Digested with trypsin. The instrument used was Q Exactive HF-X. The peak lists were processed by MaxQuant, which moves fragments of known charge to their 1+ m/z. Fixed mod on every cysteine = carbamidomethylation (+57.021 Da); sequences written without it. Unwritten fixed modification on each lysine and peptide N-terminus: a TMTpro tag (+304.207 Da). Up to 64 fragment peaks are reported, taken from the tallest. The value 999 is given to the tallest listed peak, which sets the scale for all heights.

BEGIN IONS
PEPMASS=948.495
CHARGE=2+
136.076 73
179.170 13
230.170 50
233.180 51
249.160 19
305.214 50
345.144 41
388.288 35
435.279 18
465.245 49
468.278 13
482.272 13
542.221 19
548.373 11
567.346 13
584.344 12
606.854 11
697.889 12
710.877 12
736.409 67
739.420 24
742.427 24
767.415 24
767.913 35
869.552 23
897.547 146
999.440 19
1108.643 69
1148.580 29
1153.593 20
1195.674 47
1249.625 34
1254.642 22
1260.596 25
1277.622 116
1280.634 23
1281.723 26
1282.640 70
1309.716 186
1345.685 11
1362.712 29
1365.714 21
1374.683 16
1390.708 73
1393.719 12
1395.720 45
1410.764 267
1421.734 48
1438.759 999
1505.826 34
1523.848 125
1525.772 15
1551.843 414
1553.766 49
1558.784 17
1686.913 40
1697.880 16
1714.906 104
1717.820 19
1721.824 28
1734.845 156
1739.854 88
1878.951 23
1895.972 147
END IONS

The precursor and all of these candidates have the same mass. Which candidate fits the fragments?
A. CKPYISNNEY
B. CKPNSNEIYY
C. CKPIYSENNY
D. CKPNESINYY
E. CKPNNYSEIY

Candidate B, CKPNSNEIYY. The counts of b and y ions that match are 5 for A, 10 for B, 4 for C, 7 for D and 5 for E.

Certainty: 99%
Assignments: 1438.759 is b(7), 1551.843 is b(8), 1410.764 is a(7), 1309.716 is b(6), 1895.972 is precursor, 897.547 is b(2), 1523.848 is a(8), 1714.906 is b(9), 136.076 is immonium Y, 1108.643 is b(4), 305.214 is whole tag, 465.245 is b(1), 1421.734 is b(7)-NH3, 1195.674 is b(5), 345.144 is y(2), 1686.913 is a(9), 767.913 is b(8)-NH3^2+, 1281.723 is a(6), 767.415 is b(8)-H2O^2+, 869.552 is a(2), 542.221 is int PNSNE, 999.440 is y(8), 1697.880 is b(9)-NH3, 710.877 is b(7)-H2O^2+